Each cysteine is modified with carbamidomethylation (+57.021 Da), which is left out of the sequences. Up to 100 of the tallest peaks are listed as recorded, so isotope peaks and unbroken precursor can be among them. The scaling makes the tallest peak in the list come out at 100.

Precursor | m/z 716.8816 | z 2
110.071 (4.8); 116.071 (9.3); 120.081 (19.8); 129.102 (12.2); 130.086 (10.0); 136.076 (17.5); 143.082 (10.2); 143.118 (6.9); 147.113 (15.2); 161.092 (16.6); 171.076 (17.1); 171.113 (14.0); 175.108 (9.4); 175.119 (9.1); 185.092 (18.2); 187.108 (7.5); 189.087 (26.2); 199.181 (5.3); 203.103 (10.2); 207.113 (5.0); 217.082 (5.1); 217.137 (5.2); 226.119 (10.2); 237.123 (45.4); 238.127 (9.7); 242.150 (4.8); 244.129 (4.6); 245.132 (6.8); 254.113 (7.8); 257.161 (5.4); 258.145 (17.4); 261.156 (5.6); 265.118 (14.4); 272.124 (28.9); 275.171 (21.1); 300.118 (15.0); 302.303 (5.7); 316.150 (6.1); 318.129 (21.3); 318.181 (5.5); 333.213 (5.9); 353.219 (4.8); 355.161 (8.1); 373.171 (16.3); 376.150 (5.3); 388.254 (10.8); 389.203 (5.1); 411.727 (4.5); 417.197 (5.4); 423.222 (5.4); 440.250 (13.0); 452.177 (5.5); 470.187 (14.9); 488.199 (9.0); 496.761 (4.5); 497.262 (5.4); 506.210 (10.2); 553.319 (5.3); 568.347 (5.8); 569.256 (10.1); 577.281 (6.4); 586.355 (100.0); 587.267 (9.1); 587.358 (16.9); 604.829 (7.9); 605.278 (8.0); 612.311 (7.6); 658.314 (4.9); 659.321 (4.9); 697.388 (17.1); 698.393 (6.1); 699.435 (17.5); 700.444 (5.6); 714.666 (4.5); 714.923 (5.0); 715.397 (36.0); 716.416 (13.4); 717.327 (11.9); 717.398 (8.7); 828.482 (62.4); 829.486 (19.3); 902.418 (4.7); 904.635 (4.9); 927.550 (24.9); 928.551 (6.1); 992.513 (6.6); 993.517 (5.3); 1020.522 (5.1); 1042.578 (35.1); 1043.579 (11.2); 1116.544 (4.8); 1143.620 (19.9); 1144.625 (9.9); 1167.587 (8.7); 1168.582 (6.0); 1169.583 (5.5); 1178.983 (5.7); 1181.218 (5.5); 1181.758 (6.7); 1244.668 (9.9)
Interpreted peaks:
y(1)-H2O	129.102
y(1)-NH3	130.086
y(1)	147.113
a(2)	161.092
b(2)-H2O	171.076
internal TT-CO	175.108
internal TT-H2O	185.092
b(2)	189.087
internal TT	203.103
internal TD	217.082
internal IQ	242.150
y(2)-H2O	257.161
y(2)-NH3	258.145
b(3)-H2O	272.124
y(2)	275.171
internal TTD-H2O	300.118
internal TDV	316.150
internal TTD	318.129
b(4)-H2O	373.171
y(3)	388.254
internal TTDV	417.197
internal PTIQ	440.250
b(5)-H2O	488.199
b(5)	506.210
y(5)-H2O	568.347
a(6)	577.281
y(5)	586.355
b(6)-H2O	587.267
y(5) M+1	587.358
b(6)	605.278
y(6)-H2O	697.388
y(6)-H2O M+1	698.393
y(7)	828.482
y(7) M+1	829.486
y(8)	927.550
y(8) M+1	928.551
y(9)	1042.578
y(9) M+1	1043.579
y(10)	1143.620
y(10) M+1	1144.625
y(11)	1244.668
Peptide call: STTTDVLEPTIQK [almost certain, 99%]
PTMs: none | Formula: C61H105N15O24 | Share of listed intensity explained: 57% | Bonds covered: 9 of 12 | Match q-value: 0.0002 | Source protein: Hyr1p (A0A0F7SVH6) | Organism: Phaffia rhodozyma | Precursor neutral mass: 1431.749 Da

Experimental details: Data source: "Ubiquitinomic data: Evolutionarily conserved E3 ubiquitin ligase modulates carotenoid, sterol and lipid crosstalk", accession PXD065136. The sample derives from Phaffia rhodozyma. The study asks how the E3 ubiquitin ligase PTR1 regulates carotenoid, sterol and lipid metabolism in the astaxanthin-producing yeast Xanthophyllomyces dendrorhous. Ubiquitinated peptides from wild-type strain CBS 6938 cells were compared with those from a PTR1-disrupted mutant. Conditions of this sample: strain: CBS 6938; genotype: wild type; material: cells; time: 12 h culture; extract: K-ε-GG ubiquitin remnant peptide enrichment. The protease here was trypsin. The fragmentation method was HCD, and the measurements were made on Q Exactive HF-X.